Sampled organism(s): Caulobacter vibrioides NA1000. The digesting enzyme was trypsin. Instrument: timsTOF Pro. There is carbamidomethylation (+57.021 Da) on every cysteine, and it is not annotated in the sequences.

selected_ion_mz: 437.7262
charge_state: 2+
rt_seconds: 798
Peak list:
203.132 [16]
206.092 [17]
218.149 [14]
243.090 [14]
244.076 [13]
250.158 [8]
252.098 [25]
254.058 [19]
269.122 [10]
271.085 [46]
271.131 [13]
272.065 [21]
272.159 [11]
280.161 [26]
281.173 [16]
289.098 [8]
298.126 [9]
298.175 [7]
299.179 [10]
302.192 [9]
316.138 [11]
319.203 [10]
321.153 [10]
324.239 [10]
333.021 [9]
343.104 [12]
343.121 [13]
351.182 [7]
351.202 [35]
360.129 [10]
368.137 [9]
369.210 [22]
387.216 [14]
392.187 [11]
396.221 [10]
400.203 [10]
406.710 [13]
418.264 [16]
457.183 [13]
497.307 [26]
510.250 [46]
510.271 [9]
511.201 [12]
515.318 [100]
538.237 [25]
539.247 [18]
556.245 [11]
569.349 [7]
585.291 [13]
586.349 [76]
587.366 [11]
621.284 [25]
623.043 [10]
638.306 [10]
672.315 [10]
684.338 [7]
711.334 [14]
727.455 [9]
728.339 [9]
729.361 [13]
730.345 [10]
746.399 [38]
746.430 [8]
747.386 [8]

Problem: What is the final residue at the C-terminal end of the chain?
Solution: Lysine, K.

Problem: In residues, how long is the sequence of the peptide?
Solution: The peptide is 8 residues long.

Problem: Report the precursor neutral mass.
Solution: 873.438 Da, obtained as 2 × (m/z − 1.00728).

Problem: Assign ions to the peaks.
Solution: 218.149 y_2+ | 271.085 b_2-H2O+ | 272.065 b_2-NH3+ | 272.159 int. VTA | 289.098 b_2+ | 298.175 int. PVT | 319.203 y_3+ | 343.104 b_3-NH3+ | 360.129 b_3+ | 369.210 int. APVT | 418.264 y_4+ | 457.183 b_4+ | 497.307 y_5-H2O+ | 515.318 y_5+ | 538.237 b_5-H2O+ | 556.245 b_5+ | 586.349 y_6+ | 728.339 b_7+ | 729.361 y_7-NH3+ | 746.399 y_7+

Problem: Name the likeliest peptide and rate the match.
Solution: QCAPVTAK
ID confidence: very high

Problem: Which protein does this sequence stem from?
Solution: DctA-YdbH superfamily protein (CCNA_03665, A0A0H3CCS4), residues 599 to 606.

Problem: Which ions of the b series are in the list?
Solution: b2, b3, b4, b5 and b7.